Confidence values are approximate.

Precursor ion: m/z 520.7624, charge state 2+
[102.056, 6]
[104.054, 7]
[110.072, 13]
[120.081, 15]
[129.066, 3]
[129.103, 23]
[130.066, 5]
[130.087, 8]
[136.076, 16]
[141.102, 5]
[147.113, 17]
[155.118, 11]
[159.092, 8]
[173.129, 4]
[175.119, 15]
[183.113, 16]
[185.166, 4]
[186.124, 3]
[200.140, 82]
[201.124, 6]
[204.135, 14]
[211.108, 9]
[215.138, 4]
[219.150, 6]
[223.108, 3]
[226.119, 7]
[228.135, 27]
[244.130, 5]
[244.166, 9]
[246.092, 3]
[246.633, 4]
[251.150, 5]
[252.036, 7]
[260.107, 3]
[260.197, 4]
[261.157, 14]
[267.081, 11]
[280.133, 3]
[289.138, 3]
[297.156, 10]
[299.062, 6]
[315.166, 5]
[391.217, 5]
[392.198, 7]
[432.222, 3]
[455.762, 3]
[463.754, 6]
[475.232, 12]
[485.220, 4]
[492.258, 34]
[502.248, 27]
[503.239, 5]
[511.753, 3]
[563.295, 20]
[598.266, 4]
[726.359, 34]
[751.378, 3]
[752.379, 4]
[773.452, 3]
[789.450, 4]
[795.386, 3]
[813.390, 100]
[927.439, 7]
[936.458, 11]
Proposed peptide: NLSYAPGYR (secure)
Modified residues: none; Molecular formula: C47H69N13O14; Mass error: +1.5 ppm; Matched intensity: 56%; Backbone bonds with an ion: 5 of 8; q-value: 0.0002; Source protein: LIM domain only protein 7 (LMO7, Q8WWI1); Organism: Homo sapiens; Observed mass: 1039.510 Da; Order not fixed by the main ion series: N1-L2, P6-Y8
Ions assigned:
[102.056, 6] unassigned
[104.054, 7] unassigned
[110.072, 13] unassigned
[120.081, 15] unassigned
[129.066, 3] unassigned
[129.103, 23] unassigned
[130.066, 5] unassigned
[130.087, 8] unassigned
[136.076, 16] imm Y
[141.102, 5] unassigned
[147.113, 17] unassigned
[155.118, 11] unassigned
[159.092, 8] unassigned
[173.129, 4] internal-LS-CO
[175.119, 15] y1
[183.113, 16] internal-LS-H2O
[185.166, 4] unassigned
[186.124, 3] unassigned
[200.140, 82] a2
[201.124, 6] internal-LS
[204.135, 14] unassigned
[211.108, 9] b2-NH3
[215.138, 4] unassigned
[219.150, 6] unassigned
[223.108, 3] unassigned
[226.119, 7] internal-APG
[228.135, 27] b2
[244.130, 5] unassigned
[244.166, 9] unassigned
[246.092, 3] unassigned
[246.633, 4] y4 2+
[251.150, 5] unassigned
[252.036, 7] unassigned
[260.107, 3] unassigned
[260.197, 4] unassigned
[261.157, 14] unassigned
[267.081, 11] unassigned
[280.133, 3] unassigned
[289.138, 3] unassigned
[297.156, 10] b3-H2O
[299.062, 6] unassigned
[315.166, 5] b3
[391.217, 5] unassigned
[392.198, 7] unassigned
[432.222, 3] unassigned
[455.762, 3] unassigned
[463.754, 6] unassigned
[475.232, 12] y4-NH3
[485.220, 4] unassigned
[492.258, 34] y4
[502.248, 27] unassigned
[503.239, 5] unassigned
[511.753, 3] parent-H2O 2+
[563.295, 20] y5
[598.266, 4] unassigned
[726.359, 34] y6
[751.378, 3] unassigned
[752.379, 4] unassigned
[773.452, 3] unassigned
[789.450, 4] unassigned
[795.386, 3] y7-H2O
[813.390, 100] y7
[927.439, 7] unassigned
[936.458, 11] unassigned

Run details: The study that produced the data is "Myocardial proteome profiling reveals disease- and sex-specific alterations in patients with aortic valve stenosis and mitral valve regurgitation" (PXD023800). This one is from Homo sapiens. Sample conditions: run type: pooled QC; method: Q Exactive HF-X, label-free data-dependent acquisition, unfractionated. Protein digestion was performed with trypsin. Which fragmentation method? HCD.